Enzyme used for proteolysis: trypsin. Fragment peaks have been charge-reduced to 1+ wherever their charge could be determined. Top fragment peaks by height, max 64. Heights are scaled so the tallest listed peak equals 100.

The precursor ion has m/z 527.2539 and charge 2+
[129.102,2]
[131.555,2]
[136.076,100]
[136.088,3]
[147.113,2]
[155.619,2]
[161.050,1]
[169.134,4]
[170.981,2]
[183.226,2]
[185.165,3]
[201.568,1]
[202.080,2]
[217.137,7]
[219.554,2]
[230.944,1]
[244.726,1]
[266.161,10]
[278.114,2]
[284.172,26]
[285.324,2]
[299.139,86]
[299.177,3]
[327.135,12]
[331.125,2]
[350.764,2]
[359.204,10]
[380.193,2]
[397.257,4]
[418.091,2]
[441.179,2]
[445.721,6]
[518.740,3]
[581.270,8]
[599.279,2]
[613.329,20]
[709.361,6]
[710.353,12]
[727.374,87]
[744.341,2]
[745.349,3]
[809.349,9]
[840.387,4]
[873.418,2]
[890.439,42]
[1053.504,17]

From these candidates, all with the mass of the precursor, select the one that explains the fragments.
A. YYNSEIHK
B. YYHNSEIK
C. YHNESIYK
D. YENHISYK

A
The b and y ions that match come to 9 for A, 5 for B, 4 for C and 4 for D.

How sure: high
Explained peaks: 136.076 Imm-Y, 727.374 y6+, 299.139 a2+, 890.439 y7+, 284.172 y2+, 613.329 y5+, 1053.504 p+, 710.353 y6-NH3+, 327.135 b2+, 266.161 y2-H2O+, 445.721 y7++, 709.361 y6-H2O+, 397.257 y3+, 518.740 p-NH3++, 147.113 y1+, 873.418 y7-NH3+, 331.125 int. NSE, 278.114 int. YN, 441.179 b3+, 380.193 int. EIH, 129.102 y1-H2O+, 202.080 int. NS